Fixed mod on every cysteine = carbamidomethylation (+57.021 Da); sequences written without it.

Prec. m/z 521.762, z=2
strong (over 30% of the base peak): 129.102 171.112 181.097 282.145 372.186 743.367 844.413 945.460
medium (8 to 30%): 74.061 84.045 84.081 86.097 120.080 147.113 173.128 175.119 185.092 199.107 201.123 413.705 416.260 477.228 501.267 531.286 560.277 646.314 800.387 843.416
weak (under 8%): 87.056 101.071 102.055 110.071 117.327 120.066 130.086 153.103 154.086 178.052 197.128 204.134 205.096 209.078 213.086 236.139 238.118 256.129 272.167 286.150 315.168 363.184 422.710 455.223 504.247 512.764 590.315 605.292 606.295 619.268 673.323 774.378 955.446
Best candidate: PTTPDDIQR (99%)
PTMs: none; Elemental formula: C43H71N13O17; Explained intensity: 64%; From protein: Glutamine synthetase (RAM_06235, A0A9R0NSC7); Species: Amycolatopsis mediterranei; Precursor neutral mass: 1041.509 Da; Order not fixed by the main ion series: I7-Q8
Fragment ions:
imm(T): 74.06
imm(Q-NH3): 84.05
imm(L/I): 86.10
imm(Q): 101.07
a2: 171.11
y1: 175.12
b2-H2O: 181.10
internal-PD-CO: 185.09
b2: 199.11
internal-PD: 213.09
b3-H2O: 282.15
y2-NH3: 286.15
y6-H2O++: 363.18
y6++: 372.19
y7-H2O++: 413.71
y3: 416.26
y7++: 422.71
y4: 531.29
y5: 646.31
y6: 743.37
y7: 844.41
y8: 945.46

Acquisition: The origin of the sample is Amycolatopsis mediterranei S699. Sample conditions: material: cells. The peptides result from digestion with trypsin. These spectra were measured on Q Exactive.